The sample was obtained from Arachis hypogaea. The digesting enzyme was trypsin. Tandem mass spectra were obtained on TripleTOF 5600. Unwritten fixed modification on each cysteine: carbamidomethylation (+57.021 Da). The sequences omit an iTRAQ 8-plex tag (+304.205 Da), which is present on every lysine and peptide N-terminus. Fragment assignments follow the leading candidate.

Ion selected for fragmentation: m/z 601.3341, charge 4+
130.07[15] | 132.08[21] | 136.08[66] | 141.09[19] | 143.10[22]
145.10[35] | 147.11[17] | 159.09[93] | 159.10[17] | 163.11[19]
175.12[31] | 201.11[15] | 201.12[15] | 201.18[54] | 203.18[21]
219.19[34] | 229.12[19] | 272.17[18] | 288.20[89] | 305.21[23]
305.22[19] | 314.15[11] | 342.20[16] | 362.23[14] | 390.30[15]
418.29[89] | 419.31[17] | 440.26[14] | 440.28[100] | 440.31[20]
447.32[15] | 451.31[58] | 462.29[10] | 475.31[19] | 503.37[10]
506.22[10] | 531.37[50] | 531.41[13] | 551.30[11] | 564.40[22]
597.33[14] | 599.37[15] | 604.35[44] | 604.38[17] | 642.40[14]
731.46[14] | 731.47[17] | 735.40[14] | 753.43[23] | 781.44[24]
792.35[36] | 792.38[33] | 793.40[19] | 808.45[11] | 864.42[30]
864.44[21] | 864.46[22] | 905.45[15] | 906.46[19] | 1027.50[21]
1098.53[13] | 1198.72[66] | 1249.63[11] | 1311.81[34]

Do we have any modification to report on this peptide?
No, there is none to report.

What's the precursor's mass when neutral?
Subtract 1.00728 from the m/z and multiply the result by 4: 2401.307 Da.

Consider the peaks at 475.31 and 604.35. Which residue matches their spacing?
Taking the difference yields 129.04, in agreement with glutamate (E), residue mass 129.04.

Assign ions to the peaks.
451.31 [y1], 564.40 [y2], 362.23 [b1], 475.31 [b2], 604.35 [b3], 735.40 [b4], 864.44 [b5], 1027.50 [b6], 1098.53 [b7], 447.32 [a2], 136.08 [immonium Y], 305.21 [intact tag]

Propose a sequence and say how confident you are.
GIEMEYATNALIDLIK
Estimated confidence: 0.99

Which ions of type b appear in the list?
b1, b2, b3, b4, b5, b6 and b7.

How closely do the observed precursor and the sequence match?
The m/z calculates to 601.3420, so the error is -13.1 ppm.

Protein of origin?
4-hydroxy-3-methylbut-2-en-1-yl diphosphate synthase (ferredoxin), chloroplastic (Ahy_B08g094093, A0A444Y7V9), residues 716 to 731.

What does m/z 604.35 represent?
The identity of the m/z 604.35 peak is b3: the first 3 residues (GIE), charge 1+.